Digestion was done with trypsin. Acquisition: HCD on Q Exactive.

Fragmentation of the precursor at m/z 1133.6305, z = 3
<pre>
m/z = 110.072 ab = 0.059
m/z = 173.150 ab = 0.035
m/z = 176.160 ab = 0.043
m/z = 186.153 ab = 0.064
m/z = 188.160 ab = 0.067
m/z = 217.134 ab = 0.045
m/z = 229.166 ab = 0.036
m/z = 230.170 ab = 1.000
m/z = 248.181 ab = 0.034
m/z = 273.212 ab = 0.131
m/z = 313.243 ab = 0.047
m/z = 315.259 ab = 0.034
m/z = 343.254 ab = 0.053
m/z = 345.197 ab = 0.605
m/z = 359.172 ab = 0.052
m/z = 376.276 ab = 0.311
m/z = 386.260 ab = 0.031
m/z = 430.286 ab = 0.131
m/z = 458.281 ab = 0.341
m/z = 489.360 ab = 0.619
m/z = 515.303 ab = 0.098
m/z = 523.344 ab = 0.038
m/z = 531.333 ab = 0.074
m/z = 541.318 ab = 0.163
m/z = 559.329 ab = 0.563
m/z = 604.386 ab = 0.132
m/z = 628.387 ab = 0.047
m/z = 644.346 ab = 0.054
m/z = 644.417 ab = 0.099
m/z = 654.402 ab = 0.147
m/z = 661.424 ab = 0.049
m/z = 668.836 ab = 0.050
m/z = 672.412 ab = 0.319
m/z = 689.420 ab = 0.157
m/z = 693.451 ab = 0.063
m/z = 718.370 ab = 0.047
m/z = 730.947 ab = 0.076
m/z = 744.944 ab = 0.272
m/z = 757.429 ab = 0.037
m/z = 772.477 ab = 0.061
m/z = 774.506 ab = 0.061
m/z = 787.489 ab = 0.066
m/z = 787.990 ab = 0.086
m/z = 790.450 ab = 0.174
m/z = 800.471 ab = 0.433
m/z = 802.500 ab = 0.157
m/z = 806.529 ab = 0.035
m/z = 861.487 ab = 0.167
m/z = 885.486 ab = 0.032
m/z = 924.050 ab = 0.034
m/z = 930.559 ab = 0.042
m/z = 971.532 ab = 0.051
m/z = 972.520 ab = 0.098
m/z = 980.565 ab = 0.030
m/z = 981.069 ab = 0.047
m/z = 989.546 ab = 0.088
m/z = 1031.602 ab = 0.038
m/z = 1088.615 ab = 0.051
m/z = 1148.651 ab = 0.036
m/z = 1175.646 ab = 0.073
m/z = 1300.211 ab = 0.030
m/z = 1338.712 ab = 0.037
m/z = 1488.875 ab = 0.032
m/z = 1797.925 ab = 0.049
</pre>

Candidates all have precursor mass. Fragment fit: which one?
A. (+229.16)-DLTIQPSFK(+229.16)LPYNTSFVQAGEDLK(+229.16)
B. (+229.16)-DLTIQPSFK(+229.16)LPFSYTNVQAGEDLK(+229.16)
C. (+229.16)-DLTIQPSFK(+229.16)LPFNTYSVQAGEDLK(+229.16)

Which one? C, (+229.16)-DLTIQPSFK(+229.16)LPFNTYSVQAGEDLK(+229.16). Count the b and y ions that match: 16 for A, 16 for B and 19 for C.

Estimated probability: 99%
Identified fragments:
- y1, 376.276
- y2, 489.360
- y3, 604.386
- y5, 790.450
- y6, 861.487
- y7, 989.546
- y8, 1088.615
- y9, 1175.646
- y10, 1338.712
- y14, 1797.925
- y19++, 1300.211
- b1, 345.197
- b2, 458.281
- b3, 559.329
- b4, 672.412
- b5, 800.471
- b9, 1488.875
- b9++, 744.944
- b13++, 980.565
- y7-H2O, 971.532
- y7-NH3, 972.520
- b3-H2O, 541.318
- b4-H2O, 654.402
- a2, 430.286
- a3, 531.333
- a4, 644.417
- a5, 772.477
- int PFN, 359.172
- int PSFK(+229.16), 689.420
- int PSFK(+229.16)L, 802.500
- tag ion, 230.170
- b13++ isotope, 981.069